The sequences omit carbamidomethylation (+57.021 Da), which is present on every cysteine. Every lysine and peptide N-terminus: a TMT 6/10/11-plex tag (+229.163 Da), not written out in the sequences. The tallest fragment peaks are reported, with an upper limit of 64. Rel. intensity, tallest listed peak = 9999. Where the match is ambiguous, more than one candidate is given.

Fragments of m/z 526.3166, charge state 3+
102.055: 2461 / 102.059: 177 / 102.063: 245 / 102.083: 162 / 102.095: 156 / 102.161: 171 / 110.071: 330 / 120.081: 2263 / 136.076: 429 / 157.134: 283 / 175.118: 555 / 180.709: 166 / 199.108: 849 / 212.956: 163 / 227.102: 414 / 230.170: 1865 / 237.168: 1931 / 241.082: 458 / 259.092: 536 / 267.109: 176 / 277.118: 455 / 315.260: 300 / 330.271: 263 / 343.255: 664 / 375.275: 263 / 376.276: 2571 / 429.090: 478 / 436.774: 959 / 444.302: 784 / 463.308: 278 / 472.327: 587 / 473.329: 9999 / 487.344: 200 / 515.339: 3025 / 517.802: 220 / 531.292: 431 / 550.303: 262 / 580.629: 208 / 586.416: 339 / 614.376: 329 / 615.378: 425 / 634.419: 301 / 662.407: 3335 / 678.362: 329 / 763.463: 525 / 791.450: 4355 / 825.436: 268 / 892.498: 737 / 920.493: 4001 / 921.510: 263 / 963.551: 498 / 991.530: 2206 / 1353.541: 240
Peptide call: LTAFEEAIPK
Est. probability: 99%
Chemical formula: C68[13C]8H123N13[15N]2O20
Theoretical neutral mass: 1575.9278 Da
Precursor error: +0.1 ppm
Share of listed intensity explained: 79%
From protein: Aspartyl aminopeptidase (Dnpep, A6JW17)
Protein's organism: Rattus norvegicus
Neutral mass: 1575.928 Da
Order not fixed by the main ion series: none
Marked peaks: 102.06 -> E immonium, 120.08 -> F immonium, 230.17 -> intact tag, 237.17 -> y2 2+, 241.08 -> internal-EE-H2O, 259.09 -> internal-EE, 277.12 -> internal-FE, 315.26 -> a1, 343.26 -> b1, 376.28 -> y1, 444.30 -> b2, 473.33 -> y2, 487.34 -> a3, 515.34 -> b3, 586.42 -> y3, 662.41 -> b4, 791.45 -> b5, 892.50 -> a6, 920.49 -> b6, 991.53 -> b7

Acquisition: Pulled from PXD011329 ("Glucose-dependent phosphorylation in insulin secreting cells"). Sample species: Rattus norvegicus. The sample: strain: INS-1E; material: cell lysate; medium: Krebs-Ringer bicarbonate HEPES buffer; multiplexed conditions: high glucose 16.7 mM and low glucose 2.5 mM at 5, 30 and 60 min. Proteolytic enzyme: trypsin. Spectra from LTQ Orbitrap Elite.